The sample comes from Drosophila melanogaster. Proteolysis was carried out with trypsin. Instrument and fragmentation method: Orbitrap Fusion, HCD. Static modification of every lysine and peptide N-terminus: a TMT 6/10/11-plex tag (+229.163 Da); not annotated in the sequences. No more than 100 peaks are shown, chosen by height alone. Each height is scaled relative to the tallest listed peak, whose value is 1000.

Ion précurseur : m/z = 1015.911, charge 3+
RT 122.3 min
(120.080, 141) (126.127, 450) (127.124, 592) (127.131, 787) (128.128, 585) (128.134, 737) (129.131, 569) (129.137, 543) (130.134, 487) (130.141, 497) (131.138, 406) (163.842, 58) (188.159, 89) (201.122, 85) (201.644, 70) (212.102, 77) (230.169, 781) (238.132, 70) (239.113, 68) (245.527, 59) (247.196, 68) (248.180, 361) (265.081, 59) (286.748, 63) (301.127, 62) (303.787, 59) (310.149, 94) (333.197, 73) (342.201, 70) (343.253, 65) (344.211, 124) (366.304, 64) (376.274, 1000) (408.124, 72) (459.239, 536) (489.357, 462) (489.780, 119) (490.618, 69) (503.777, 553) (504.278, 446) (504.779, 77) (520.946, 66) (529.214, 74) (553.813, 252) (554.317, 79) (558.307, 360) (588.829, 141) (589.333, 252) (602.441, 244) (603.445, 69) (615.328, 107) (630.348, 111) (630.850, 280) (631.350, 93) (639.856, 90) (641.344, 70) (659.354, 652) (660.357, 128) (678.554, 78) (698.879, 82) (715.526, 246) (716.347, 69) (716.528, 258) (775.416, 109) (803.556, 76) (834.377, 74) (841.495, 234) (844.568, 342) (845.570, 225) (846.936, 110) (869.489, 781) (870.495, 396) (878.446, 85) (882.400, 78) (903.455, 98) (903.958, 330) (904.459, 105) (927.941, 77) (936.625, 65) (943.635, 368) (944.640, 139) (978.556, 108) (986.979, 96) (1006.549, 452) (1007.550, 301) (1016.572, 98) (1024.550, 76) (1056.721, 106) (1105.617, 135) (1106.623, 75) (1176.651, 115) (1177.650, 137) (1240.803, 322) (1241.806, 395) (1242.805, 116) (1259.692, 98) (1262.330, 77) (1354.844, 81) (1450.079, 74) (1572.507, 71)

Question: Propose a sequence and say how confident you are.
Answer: NDVTPLHVATHYNNPSIVELLLK (very strong)

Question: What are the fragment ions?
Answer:
376.274,y1
127.131,reporter ion
230.169,whole tag
869.489,b6
128.134,reporter ion
659.354,b4
127.124,reporter ion
128.128,reporter ion
129.131,reporter ion
503.777,b7^2
129.137,reporter ion
459.239,b2
130.141,reporter ion
130.134,reporter ion
489.357,y2
1006.549,b7
126.127,reporter ion
504.278,b7^2 iso1
131.138,reporter ion
870.495,b6 iso1
1241.806,y9 iso1
943.635,y6
558.307,b3
844.568,y5
1240.803,y9
1007.550,b7 iso1
715.526,y4
602.441,y3
841.495,a6
845.570,y5 iso1
588.829,b9^2
944.640,y6 iso1
1177.650,b9 iso1
1105.617,b8
660.357,b4 iso1
344.211,b1
1242.805,y9 iso2
1176.651,b9
630.348,b10-H2O^2
978.556,a7
1056.721,y7
903.455,b14^2
1259.692,b10-H2O
986.979,b16-NH3^2
310.149,ATH internal
201.122,VT internal
698.879,b11-H2O^2
1354.844,y10
504.779,b7^2 iso2
212.102,NP internal
1106.623,b8 iso1
529.214,HYNN internal
342.201,IVE internal
641.344,b4-H2O
603.445,y3 iso1
239.113,TH internal
301.127,HY internal

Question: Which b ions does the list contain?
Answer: b1, b2, b3, b4, b6, b7, b8, b9 and b14.

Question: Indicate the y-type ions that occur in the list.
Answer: y1, y2, y3, y4, y5, y6, y7, y9 and y10.

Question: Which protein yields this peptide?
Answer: Ankyrin (Ank, Q24241), residues 595 to 617.

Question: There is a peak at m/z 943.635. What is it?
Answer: The peak at m/z 943.635 is y6: the last 6 residues (VELLLK), charge 1+.